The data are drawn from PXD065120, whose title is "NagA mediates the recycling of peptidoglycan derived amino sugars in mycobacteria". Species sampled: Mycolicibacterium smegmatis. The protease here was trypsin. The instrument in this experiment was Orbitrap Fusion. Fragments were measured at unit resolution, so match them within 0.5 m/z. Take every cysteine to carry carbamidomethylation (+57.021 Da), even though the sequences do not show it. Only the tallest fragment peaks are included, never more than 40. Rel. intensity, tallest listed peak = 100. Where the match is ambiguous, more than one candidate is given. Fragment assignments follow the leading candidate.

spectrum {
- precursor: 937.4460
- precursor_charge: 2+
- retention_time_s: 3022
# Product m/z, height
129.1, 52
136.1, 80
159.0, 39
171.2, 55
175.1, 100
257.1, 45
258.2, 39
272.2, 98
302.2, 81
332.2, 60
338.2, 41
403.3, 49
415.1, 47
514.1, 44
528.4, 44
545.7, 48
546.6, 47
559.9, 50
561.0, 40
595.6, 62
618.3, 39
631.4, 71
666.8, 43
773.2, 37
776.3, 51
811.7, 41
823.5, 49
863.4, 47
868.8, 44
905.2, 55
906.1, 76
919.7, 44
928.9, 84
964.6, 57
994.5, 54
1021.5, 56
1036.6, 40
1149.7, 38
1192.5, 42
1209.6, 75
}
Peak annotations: 618.3 -> y6, 776.3 -> y8 +GT, 863.4 -> y9 +S, 964.6 -> y10 +T, 1021.5 -> y11 +G, 1209.6 -> y13 +ST, 171.2 -> b2 +VA, 302.2 -> b3 +M, 415.1 -> b4 +L, 129.1 -> y1-18, 136.1 -> Imm-Y
Shortlist:
1) VAMLSYSTGTSGTGADVEK	0.99
Chemical formula: C78H128N20O31S
Monoisotopic mass: 1872.8775 Da
Mass error: -0.0 ppm
Explained intensity: 30%
Bond coverage: 9 of 18
Protein: Phosphate acetyltransferase (pta, I7FWZ7)
Residues: 564-582
Protein's organism: Mycolicibacterium smegmatis
Stretches of unproven order: V1-A2, S5-Y6, S7-T8, G12-T13, G14-K19